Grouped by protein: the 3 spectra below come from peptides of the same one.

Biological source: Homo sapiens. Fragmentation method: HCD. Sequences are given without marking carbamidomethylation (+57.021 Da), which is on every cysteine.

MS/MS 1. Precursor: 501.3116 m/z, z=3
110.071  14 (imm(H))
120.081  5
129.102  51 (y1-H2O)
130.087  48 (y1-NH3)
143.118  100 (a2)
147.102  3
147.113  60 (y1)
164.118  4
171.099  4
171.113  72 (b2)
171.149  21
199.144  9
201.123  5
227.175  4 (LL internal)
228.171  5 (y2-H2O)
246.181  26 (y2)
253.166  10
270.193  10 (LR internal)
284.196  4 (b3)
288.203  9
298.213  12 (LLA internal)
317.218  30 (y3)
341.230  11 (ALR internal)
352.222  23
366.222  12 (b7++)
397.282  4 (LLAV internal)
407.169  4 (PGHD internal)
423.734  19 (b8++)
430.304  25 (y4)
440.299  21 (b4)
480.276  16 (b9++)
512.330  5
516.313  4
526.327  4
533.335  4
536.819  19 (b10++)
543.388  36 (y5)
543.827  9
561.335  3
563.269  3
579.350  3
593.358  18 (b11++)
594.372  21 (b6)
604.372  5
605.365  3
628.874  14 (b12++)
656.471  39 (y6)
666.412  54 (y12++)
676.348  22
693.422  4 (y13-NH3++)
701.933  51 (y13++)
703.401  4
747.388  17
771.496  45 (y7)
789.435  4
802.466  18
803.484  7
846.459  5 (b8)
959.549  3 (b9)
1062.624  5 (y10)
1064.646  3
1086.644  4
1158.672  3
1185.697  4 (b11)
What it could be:
* VALRPGHDLLLAVK: 99%

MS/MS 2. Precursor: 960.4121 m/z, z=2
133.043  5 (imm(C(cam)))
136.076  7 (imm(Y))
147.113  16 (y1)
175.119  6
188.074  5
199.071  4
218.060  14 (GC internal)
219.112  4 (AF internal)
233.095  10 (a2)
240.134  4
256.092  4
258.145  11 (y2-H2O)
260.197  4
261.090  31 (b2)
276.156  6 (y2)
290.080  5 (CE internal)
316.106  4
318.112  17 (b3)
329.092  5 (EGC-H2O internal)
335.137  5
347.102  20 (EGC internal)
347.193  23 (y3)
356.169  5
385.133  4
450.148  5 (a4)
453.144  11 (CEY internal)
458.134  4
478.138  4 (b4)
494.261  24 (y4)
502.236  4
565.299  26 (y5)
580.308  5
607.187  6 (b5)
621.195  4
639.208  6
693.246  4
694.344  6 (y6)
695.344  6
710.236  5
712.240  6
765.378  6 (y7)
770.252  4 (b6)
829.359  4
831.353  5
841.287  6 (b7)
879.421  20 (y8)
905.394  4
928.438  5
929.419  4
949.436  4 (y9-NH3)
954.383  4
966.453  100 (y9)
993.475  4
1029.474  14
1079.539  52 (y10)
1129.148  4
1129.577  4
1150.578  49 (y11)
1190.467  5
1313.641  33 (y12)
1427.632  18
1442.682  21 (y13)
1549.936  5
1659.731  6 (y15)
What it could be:
* MEGCEYAISNAEAFAEK: 99%

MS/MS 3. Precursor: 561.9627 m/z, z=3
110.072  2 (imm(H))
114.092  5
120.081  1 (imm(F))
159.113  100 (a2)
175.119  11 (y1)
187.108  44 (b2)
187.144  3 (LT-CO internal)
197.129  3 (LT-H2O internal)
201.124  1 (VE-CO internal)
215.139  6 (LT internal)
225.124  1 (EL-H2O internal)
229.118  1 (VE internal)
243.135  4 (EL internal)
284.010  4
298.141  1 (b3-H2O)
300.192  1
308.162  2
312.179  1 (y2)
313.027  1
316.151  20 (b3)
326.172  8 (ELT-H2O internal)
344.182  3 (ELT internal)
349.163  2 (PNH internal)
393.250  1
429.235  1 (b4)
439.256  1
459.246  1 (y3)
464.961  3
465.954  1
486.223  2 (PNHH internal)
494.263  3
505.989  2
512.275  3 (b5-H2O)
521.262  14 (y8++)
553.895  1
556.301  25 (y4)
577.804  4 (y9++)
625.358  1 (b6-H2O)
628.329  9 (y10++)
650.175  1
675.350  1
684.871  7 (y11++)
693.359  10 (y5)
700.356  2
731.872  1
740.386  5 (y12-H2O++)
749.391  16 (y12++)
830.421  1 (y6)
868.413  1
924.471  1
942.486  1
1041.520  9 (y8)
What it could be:
* SVELTLPNHHPFHR: 99%

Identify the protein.
Exocyst complex component 1 (EXOC1, Q9NV70).

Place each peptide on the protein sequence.
MEGCEYAISNAEAFAEK (175-191), VALRPGHDLLLAVK (317-330), SVELTLPNHHPFHR (370-383).

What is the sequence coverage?
Sequence coverage is 5% (45 of 894 residues).